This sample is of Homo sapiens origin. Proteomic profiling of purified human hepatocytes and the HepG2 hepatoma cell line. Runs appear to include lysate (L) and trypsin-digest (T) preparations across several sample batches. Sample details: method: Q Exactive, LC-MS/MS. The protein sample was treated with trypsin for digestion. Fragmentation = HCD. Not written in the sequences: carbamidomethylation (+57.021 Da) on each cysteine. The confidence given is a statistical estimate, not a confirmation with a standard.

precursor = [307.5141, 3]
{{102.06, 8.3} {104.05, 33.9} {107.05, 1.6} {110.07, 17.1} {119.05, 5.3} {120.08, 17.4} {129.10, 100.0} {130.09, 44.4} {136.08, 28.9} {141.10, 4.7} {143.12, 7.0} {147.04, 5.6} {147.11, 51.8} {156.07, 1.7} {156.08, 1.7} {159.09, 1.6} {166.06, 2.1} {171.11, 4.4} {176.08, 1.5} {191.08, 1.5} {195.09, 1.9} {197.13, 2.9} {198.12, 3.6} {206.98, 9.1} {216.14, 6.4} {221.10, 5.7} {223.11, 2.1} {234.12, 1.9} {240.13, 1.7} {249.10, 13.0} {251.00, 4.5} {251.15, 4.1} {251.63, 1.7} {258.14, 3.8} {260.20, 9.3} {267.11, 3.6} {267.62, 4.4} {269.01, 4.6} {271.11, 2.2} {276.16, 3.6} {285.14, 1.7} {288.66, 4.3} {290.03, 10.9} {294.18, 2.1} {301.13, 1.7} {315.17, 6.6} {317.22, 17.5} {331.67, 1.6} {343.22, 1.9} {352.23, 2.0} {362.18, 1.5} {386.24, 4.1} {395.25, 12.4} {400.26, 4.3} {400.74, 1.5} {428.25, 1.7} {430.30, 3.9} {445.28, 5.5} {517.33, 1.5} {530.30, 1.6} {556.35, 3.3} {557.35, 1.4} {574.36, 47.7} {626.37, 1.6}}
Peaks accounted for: 147.11 y1, 260.20 y2, 317.22 y3, 430.30 y4, 517.33 y5, 574.36 y6, 395.25 y8²⁺, 129.10 y1-H2O, 130.09 y1-NH3, 556.35 y6-H2O, 343.22 y7-NH3²⁺, 386.24 y8-H2O²⁺, 191.08 a2, 143.12 LG-CO internal, 171.11 LG internal, 198.12 SK-H2O internal, 216.14 SK internal, 240.13 GSL-H2O internal, 258.14 GSL internal, 315.17 GSLG internal, 104.05 imm. M
Assignment: MSKGSLGIK
Confidence in the match: firm, 99%
Calculated mass: 919.5161 Da
Explained intensity: 64%
Bonds covered: 7 of 8
Taxon: Homo sapiens
Order not shown by the fragments: S2-K3